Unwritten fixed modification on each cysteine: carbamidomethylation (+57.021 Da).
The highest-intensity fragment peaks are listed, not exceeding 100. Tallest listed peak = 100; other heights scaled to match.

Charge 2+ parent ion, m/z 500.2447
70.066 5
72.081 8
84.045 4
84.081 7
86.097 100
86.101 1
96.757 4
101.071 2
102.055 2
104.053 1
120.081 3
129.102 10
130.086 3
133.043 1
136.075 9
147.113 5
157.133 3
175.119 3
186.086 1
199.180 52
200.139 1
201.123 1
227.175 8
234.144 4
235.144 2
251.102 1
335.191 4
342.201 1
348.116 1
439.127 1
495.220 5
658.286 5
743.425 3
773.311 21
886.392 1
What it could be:
1. LIDYCTSK [firm]
PTMs: only the fixed ones; Calculated mass: 998.4743 Da; Mass error: +0.6 ppm; Matched intensity: 84%; Precursor neutral mass: 998.475 Da; Order taken from the database: none
Annotated peaks: 84.08 immonium K-NH3, 86.10 immonium L/I, 129.10 y(1)-H2O, 130.09 y(1)-NH3, 133.04 immonium C(cam), 136.08 immonium Y, 147.11 y(1), 199.18 a(2), 227.18 b(2), 234.14 y(2), 335.19 y(3), 342.20 b(3), 439.13 internal-DYC, 495.22 y(4), 658.29 y(5), 773.31 y(6), 886.39 y(7)

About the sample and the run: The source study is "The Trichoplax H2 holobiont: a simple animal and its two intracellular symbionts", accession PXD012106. Biological source: Trichoplax sp. H2. Conditions of this sample: material: whole animals. Proteolysis: trypsin. These are HCD spectra acquired on Q Exactive.